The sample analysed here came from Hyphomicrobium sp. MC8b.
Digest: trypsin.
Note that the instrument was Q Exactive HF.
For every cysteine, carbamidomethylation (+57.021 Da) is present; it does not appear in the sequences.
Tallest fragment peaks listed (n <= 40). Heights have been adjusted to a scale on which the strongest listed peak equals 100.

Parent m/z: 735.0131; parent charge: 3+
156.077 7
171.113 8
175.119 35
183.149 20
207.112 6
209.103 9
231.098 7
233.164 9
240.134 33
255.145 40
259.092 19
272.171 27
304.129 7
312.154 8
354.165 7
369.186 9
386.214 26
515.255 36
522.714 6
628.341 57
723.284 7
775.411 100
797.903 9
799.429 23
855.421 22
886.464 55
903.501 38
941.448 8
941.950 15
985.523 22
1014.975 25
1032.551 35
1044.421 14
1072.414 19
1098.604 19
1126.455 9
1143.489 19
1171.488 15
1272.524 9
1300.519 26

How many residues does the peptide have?
Its length is 18 residues.

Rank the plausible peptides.
  SSFGDDRCFVEKFIENPR (very high)

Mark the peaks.
175.119 is y1, 255.145 is y2-NH3, 272.171 is y2, 304.129 is b3-H2O, 369.186 is y3-NH3, 386.214 is y3, 515.255 is y4, 628.341 is y5, 775.411 is y6, 797.903 is y12^2, 855.421 is y13^2, 886.464 is y7-NH3, 903.501 is y7, 941.448 is y15^2, 941.950 is y15^2 iso1, 1014.975 is b17^2, 1032.551 is y8, 1044.421 is a9, 1072.414 is b9, 1143.489 is a10, 1171.488 is b10, 1272.524 is a11, 1300.519 is b11

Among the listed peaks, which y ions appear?
y1, y2, y3, y4, y5, y6, y7, y8, y12, y13 and y15.

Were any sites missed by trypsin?
Yes; the enzyme missed 2, after R7 and K12.

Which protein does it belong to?
propionyl-CoA carboxylase (SAMN04488557_1054, A0A1I7N249, Hyphomicrobium facile), residues 208 to 225.

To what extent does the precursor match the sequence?
Expected m/z 735.0127; deviation +0.5 ppm.